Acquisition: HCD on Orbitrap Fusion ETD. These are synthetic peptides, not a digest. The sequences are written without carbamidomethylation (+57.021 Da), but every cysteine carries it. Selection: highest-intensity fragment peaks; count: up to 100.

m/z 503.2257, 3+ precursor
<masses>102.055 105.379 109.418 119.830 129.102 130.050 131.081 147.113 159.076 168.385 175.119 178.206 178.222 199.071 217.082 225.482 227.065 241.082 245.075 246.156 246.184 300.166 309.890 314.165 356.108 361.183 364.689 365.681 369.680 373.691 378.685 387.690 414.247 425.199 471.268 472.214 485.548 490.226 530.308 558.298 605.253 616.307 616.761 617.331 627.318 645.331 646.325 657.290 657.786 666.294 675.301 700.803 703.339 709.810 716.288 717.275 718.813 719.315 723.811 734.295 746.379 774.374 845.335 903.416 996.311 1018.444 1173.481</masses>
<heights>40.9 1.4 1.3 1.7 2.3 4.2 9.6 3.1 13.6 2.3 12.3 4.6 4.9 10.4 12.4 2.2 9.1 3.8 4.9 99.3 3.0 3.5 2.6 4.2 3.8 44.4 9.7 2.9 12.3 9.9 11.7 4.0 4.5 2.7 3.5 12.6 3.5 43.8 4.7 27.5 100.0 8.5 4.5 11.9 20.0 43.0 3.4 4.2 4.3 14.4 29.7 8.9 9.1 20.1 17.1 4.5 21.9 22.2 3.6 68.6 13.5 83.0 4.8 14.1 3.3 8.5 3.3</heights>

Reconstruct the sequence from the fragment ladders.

From precursor m/z 503.2257 and charge 3+, the neutral mass comes to 1506.655 Da.

Take water plus a proton (19.018) as the start and read the y series from the C-terminus:
y1 175.119: +156.101 = R
y2 246.156: +71.037 = A
y3 361.183: +115.027 = D
y4 490.226: +129.043 = E
y5 605.253: +115.027 = D
y6 734.295: +129.042 = E
What is left from the last y ion to MH+: 773.37 = a gap of unknown composition

Beginning at a proton (1.007), read the b ions from the N-terminus:
b2 159.076: +158.069 = a gap that fits A + S, or G + T (order open)
b4 414.247: +255.171 = a gap that fits R + V (order open)
b5 471.268: +57.021 = G
b6 558.298: +87.030 = S
b7 645.331: +87.033 = S
b8 774.374: +129.043 = E
b9 903.416: +129.042 = E
b10 1018.444: +115.028 = D

Reading, N- to C-terminus: (158.069 Da)(255.171 Da)GSSEEDEDAR (unresolved stretches are given as masses).

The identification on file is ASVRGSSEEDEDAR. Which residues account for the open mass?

Gap 158.069 -> AS (158.069)
Gap 255.171 -> VR (255.170)
The peptide's calculated mass is 1506.655 Da.

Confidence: firm
Ions assigned: y1 175.119; y2 246.156; y3 361.183; y4 490.226; y5 605.253; y6 734.295; y12²⁺ 675.301; y13²⁺ 718.813; b2 159.076; b4 414.247; b5 471.268; b6 558.298; b7 645.331; b8 774.374; b8²⁺ 387.690; b9 903.416; b10 1018.444; y4-H2O 472.214; y6-H2O 716.288; y6-NH3 717.275; y11-H2O²⁺ 616.761; y12-H2O²⁺ 666.294; y13-H2O²⁺ 709.810; b7-H2O 627.318; b7-H2O²⁺ 314.165; b8-H2O²⁺ 378.685; a2 131.081; a6 530.308; a8 746.379; int(SE-H2O) 199.071; int(SE) 217.082; int(ED-H2O) 227.065; int(ED) 245.075; Imm-E 102.055; y13²⁺ 13C 719.315